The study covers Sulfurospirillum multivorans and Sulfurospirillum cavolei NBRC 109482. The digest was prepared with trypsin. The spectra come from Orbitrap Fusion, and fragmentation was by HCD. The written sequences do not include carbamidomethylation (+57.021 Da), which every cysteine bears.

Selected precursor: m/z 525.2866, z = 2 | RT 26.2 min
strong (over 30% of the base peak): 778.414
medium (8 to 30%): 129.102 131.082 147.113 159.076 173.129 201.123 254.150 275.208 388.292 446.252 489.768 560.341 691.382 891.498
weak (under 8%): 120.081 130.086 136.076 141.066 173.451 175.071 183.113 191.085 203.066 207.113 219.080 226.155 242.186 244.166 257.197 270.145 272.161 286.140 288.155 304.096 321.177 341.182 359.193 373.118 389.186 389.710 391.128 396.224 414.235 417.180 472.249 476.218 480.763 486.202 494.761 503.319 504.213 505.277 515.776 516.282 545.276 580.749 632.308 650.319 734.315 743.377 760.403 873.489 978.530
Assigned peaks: 129.102 y1-H2O, 130.086 y1-NH3, 131.082 a2, 141.066 b2-H2O, 147.113 y1, 159.076 b2, 173.129 SI-CO internal, 183.113 SI-H2O internal, 191.085 SM-CO internal, 201.123 SI internal, 219.080 SM internal, 242.186 LK internal, 244.166 a3, 254.150 b3-H2O, 257.197 y2-H2O, 270.145 SIS-H2O internal, 272.161 b3, 275.208 y2, 286.140 GDL internal, 288.155 SIS internal, 304.096 MGD internal, 341.182 b4-H2O, 359.193 b4, 388.292 y3, 389.186 ISMG internal, 389.710 y7 2+, 391.128 SMGD internal, 414.235 GDLK internal, 417.180 MGDL internal, 446.252 y8 2+, 480.763 y9-H2O 2+, 489.768 y9 2+, 503.319 y4, 516.282 parent-H2O 2+, 560.341 y5, 691.382 y6, 760.403 y7-H2O, 778.414 y7, 873.489 y8-H2O, 891.498 y8, 978.530 y9
Proposed sequence: ASISMGDLKK
Chance of being right: 99%
PTMs: none
Elemental formula: C44H80N12O15S
Bonds covered: 9 of 9
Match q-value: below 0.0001
Precursor neutral mass: 1048.559 Da
Order taken from the database: none